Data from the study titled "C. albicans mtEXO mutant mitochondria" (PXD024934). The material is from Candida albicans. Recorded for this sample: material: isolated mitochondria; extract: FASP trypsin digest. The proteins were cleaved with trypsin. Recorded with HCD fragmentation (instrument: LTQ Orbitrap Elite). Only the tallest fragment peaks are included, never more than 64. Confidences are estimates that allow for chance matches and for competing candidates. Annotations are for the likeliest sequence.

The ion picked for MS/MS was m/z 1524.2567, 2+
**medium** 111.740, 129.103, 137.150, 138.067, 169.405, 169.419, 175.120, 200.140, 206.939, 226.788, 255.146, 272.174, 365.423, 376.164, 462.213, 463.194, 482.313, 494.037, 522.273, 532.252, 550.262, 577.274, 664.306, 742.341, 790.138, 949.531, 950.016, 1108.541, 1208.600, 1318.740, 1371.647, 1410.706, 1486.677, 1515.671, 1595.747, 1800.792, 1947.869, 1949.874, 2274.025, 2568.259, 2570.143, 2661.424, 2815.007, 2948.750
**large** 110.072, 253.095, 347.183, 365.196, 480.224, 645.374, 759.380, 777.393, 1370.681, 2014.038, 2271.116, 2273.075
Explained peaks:
y1 175.120
y2 272.174
y4 482.313
y5 645.374
y9 1108.541
y11 1370.681
y15 1800.792
y16 1947.869
y19 2271.116
y22 2568.259
y24(2+) 1410.706
b3 365.196
b4 480.224
b5 577.274
b6 664.306
b7 777.393
y2-NH3 255.146
b3-H2O 347.183
b4-H2O 462.213
b4-NH3 463.194
b7-H2O 759.380
a2 200.140
internal HD 253.095
H immonium 110.072
Candidates:
- NLHDPSIPIIFSNNDYVYANDYPLPR, 99%
Chemical formula: C140H203N35O42
Bond coverage: 14 of 25
Precursor neutral mass: 3046.499 Da
Residues whose order the peaks leave open: N1-L2, P8-I10, S12-D15, Y16-V17, Y18-D21, P23-L24